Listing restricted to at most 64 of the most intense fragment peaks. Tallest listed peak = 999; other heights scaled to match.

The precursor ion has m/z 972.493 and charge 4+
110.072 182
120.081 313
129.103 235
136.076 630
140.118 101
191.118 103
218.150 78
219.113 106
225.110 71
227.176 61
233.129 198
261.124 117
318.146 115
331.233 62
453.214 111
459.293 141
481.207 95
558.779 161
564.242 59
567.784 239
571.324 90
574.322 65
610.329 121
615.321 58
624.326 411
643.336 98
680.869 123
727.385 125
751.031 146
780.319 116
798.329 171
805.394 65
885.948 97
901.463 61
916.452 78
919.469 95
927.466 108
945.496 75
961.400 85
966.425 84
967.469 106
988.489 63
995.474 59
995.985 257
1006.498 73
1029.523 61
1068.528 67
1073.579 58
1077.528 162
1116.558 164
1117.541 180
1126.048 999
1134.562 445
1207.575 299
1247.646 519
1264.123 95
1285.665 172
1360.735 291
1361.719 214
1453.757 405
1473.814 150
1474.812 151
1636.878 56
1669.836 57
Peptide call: AFISIHSYSQLLLYPYGYTSEPAPDKEELDQLAK
How sure: confident, 99%
Alternative assignments: none found
Mods: none | Intensity explained: 85% | Backbone bonds with an ion: 21 of 33 | Protein match: Carboxypeptidase A1 (Cpa1, Q7TPZ8) | Species: Mus musculus | Neutral mass: 3885.943 Da | Residues whose order the peaks leave open: A1-F2, I3-Y8, S20-E21, P22-A23, P24-D25, E27-L29, A33-K34
Assigned peaks: 1126.048 [y20^2+]; 136.076 [imm(Y)]; 1247.646 [b11]; 1134.562 [b10]; 624.326 [b11^2+]; 1453.757 [y13]; 120.081 [imm(F)]; 1207.575 [y21^2+]; 1360.735 [b12]; 995.985 [y18^2+]; 567.784 [b10^2+]; 129.103 [y1-H2O]; 233.129 [internal-YP-CO]; 110.072 [imm(H)]; 1117.541 [b10-NH3]; 1285.665 [y11]; 1116.558 [b10-H2O]; 1077.528 [y19^2+]; 558.779 [b10-H2O^2+]; 1474.812 [b13 13C]; 1473.814 [b13]; 751.031 [y20^3+]; 459.293 [y4]; 727.385 [y13^2+]; 680.869 [b12^2+]; 261.124 [internal-YP]; 318.146 [internal-PYG]; 219.113 [b2]; 967.469 [y17^2+]; 191.118 [a2]; 643.336 [y11^2+]; 885.948 [y16^2+]; 481.207 [internal-YPYG]; 919.469 [b8]; 1264.123 [y22^2+]; 218.150 [y2]; 945.496 [y8]; 1006.498 [b9]; 574.322 [y5]; 805.394 [y21^3+]; 988.489 [b9-H2O]; 331.233 [y3]; 227.176 [internal-LL]; 901.463 [b8-H2O]; 1073.579 [y9]; 615.321 [b11-H2O^2+]; 1669.836 [y15]; 1636.878 [b14]

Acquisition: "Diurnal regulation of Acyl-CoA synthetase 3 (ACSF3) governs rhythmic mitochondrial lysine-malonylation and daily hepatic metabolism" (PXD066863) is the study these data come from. Origin (species): Mus musculus. Sample details: material: liver; genotype: Acsf3 knockdown (sh-Acsf3); time: 21 hour; extract: anti-malonyl-lysine antibody enrichment; spike-in: heavy SILAC liver reference mix. The proteins had been digested by trypsin. How were the spectra acquired? On Orbitrap Exploris 480, using HCD.